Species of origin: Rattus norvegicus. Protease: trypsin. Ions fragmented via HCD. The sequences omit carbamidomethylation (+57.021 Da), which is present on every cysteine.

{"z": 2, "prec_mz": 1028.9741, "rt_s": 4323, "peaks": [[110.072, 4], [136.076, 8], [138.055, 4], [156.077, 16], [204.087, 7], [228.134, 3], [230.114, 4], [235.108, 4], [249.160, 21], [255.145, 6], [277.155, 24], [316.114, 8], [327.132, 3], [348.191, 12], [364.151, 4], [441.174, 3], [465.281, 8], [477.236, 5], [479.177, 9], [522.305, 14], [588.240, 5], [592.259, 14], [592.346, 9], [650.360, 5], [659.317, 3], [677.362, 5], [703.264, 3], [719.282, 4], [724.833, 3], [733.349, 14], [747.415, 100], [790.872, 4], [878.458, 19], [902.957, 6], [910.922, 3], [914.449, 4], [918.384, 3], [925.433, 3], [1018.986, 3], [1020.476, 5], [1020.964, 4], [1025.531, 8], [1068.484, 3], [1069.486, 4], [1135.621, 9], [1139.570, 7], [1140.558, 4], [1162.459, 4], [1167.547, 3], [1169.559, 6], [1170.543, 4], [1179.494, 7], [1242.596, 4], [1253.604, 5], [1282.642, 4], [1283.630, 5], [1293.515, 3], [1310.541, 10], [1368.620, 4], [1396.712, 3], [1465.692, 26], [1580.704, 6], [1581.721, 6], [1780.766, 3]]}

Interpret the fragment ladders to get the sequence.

The precursor sits at m/z 1028.9741 with charge 2+, so the neutral mass is 2055.934 Da.

Here is the y series, read from the C-terminus and starting from water plus a proton (19.018):
y1 156.077: +137.059 = H
y2 255.145: +99.068 = V
y4 465.281: +210.136 = a gap, perhaps L/I + P
y5 522.305: +57.024 = G
y 650.360: +128.055 = a gap, perhaps Q, or A + G
y 747.415: +97.055 = P
y 878.458: +131.043 = M
y 1025.531: +147.073 = F
y 1139.570: +114.039 = N
y 1253.604: +114.034 = N
y 1368.620: +115.016 = D
y 1465.692: +97.072 = P
y 1580.704: +115.012 = D
Subtract the last y ion from the whole peptide (MH+): 476.24 = residues left unassigned

b ladder from the N-terminus, baseline proton = 1.007:
b2 277.155: +276.148 = a gap, perhaps L/I + Y
b3 348.191: +71.036 = A
b4 477.236: +129.045 = E
b5 592.259: +115.023 = D
b 918.384: +326.125 = tentatively Y + Y
b 1179.494: +261.110 = a gap, perhaps F + N
b 1310.541: +131.047 = M

From these steps alone: <276.148>AEDPDNNFMP<128.055>G<210.136>VH.

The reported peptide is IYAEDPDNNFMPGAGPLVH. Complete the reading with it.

IY weighs 276.147, for the gap of 276.148.
GA weighs 128.059, for the gap of 128.055.
PL weighs 210.137, for the gap of 210.136.
The peptide's calculated mass is 2055.936 Da.

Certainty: firm, 99%
Annotation: 110.072: imm(H) | 136.076: imm(Y) | 156.077: y1 | 235.108: internal YA | 249.160: a2 | 255.145: y2 | 277.155: b2 | 316.114: internal AED | 327.132: internal PDN | 348.191: b3 | 364.151: internal YAE | 441.174: internal PDNN | 465.281: y4 | 477.236: b4 | 479.177: internal YAED | 522.305: y5 | 588.240: internal PDNNF | 592.259: b5 | 650.360: y7 | 719.282: internal PDNNFM | 724.833: y14-17(2+) | 733.349: y14(2+) | 747.415: y8 | 790.872: y15(2+) | 878.458: y9 | 918.384: b8 | 1020.476: prec-17(2+) | 1025.531: y10 | 1139.570: y11 | 1162.459: b10-17 | 1179.494: b10 | 1253.604: y12 | 1293.515: b11-17 | 1310.541: b11 | 1368.620: y13 | 1465.692: y14 | 1580.704: y15 | 1581.721: y15 M+1